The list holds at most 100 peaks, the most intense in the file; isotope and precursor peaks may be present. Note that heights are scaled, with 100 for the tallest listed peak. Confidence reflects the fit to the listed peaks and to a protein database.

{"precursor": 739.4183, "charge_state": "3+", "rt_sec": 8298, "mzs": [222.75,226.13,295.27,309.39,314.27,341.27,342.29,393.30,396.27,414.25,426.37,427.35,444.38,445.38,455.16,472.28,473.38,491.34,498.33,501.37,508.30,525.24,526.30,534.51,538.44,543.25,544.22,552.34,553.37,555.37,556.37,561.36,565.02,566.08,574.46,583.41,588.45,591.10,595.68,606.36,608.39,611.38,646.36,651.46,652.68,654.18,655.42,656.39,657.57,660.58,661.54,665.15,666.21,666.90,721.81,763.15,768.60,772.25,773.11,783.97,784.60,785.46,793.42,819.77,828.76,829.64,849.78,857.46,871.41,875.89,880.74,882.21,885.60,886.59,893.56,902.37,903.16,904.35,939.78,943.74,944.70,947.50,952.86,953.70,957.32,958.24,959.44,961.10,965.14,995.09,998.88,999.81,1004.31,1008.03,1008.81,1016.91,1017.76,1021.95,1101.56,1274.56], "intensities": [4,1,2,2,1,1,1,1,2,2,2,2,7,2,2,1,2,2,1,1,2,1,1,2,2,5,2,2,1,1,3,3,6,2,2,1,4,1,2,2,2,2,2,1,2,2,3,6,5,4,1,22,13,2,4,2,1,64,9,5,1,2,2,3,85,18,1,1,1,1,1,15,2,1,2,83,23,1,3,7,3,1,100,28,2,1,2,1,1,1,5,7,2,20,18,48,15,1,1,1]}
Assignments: 444.38 is y3 | 222.75 is y3++ | 508.30 is y8++ | 565.02 is y9++ | 665.15 is y11++ | 772.25 is y13++ | 828.76 is y14++ | 902.37 is y15++ | 952.86 is y16++ | 1016.91 is y17++ | 414.25 is b4 | 561.36 is b5 | 427.35 is y3-NH3 | 655.42 is y5-NH3 | 396.27 is b4-H2O | 543.25 is b5-H2O | 646.36 is a6 | 1008.03 is y17-NH3++ or y17-H2O++ | 445.38 is y3 M+1 | 544.22 is b5-H2O M+1
Sequence: SPQTFLTLAELTEIIDRLR - 99%
Molecular formula: C99H166N26O31 | Calculated mass: 2215.2212 Da | Precursor error: +5.3 ppm | Explained intensity: 62% | Bond coverage: 9 of 18 | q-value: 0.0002 | Protein match: Ppx protein (ppx, Q6MP50) | Organism: Bdellovibrio bacteriovorus | Observed mass: 2215.233 Da | Residues the ladder does not order: S1-P2, T7-L8, A9-E10, T12-D16, R17-R19

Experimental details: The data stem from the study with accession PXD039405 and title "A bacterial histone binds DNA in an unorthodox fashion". Proteins were cut into peptides with trypsin. The spectra were recorded with CID fragmentation. The fragment scans are low resolution (about ±0.5 m/z).